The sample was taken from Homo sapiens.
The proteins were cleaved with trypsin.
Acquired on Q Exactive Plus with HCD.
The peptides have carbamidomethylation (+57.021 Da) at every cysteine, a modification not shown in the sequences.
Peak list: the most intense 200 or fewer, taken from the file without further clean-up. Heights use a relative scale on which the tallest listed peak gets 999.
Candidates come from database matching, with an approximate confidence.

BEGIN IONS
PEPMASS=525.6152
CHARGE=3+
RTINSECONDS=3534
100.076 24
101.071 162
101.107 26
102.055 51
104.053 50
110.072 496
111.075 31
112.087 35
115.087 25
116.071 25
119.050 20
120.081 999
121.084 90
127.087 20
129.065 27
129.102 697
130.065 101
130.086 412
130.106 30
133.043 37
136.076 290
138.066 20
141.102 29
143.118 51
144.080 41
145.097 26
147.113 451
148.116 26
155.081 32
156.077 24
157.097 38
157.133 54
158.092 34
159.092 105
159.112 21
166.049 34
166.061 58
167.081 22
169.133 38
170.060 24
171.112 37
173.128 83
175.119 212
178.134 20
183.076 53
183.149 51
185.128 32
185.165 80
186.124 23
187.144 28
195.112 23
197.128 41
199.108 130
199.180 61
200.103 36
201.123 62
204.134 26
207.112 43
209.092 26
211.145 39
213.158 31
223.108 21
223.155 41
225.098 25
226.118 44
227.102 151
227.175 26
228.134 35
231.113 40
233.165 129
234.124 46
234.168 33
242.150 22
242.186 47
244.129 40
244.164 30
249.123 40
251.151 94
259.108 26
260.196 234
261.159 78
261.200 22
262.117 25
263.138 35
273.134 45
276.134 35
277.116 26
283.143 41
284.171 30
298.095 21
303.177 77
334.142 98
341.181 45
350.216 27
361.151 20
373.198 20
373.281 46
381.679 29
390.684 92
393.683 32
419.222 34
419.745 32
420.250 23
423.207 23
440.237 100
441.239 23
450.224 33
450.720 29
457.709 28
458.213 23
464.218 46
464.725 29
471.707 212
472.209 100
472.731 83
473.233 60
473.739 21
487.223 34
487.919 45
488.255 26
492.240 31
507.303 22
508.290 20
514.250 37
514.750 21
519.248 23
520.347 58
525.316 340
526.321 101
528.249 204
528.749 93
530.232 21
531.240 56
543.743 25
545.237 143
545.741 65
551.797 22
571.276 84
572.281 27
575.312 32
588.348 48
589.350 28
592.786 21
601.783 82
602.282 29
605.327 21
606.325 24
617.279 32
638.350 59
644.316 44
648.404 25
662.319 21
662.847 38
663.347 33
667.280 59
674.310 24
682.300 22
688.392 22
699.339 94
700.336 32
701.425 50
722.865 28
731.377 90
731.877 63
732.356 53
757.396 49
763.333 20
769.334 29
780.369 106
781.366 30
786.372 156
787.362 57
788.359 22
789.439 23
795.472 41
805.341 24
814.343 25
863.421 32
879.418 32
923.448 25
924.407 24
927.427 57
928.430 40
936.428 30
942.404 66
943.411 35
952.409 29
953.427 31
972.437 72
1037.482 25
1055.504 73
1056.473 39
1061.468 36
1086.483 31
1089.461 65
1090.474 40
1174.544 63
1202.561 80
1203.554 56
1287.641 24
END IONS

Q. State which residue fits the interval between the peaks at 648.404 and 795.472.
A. With a residue mass of 147.068, phenylalanine (F) matches the gap of 147.068.

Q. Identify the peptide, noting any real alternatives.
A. {"IHREEDFQFILK": "firm, 99%"}

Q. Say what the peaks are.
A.
101.071 immonium Q
101.107 immonium K
102.055 immonium E
110.072 immonium H
111.075 immonium H isotope
112.087 immonium R-NH3
120.081 immonium F
121.084 immonium F isotope
129.102 y1-H2O
130.086 y1-NH3
130.106 y1-H2O isotope
147.113 y1
148.116 y1 isotope
187.144 y3^2+
223.155 a2
242.186 y2-H2O
251.151 b2
260.196 y2
261.200 y2 isotope
373.281 y3
381.679 b6-H2O^2+
390.684 b6^2+
423.207 int(HRE)
464.218 b7^2+
487.919 y11^3+
488.255 y11^3+ isotope
519.248 b8-H2O^2+
520.347 y4
528.249 b8^2+
528.749 b8^2+ isotope
592.786 b9-H2O^2+
601.783 b9^2+
602.282 b9^2+ isotope
648.404 y5
662.847 y10^2+
663.347 y10^2+ isotope
722.865 y11-NH3^2+
731.377 y11^2+
731.877 y11^2+ isotope
763.333 b6-NH3
780.369 b6
795.472 y6
927.427 b7
928.430 b7 isotope
1037.482 b8-H2O
1055.504 b8
1202.561 b9
1203.554 b9 isotope
Looks chimeric with: IPEFNWSQMHQR/3 at m/z 524.92, with y1 175.119, b2 211.145, y2 303.177, y3 440.237, y4 571.276, y5 699.339, y6 786.372, y8 1086.483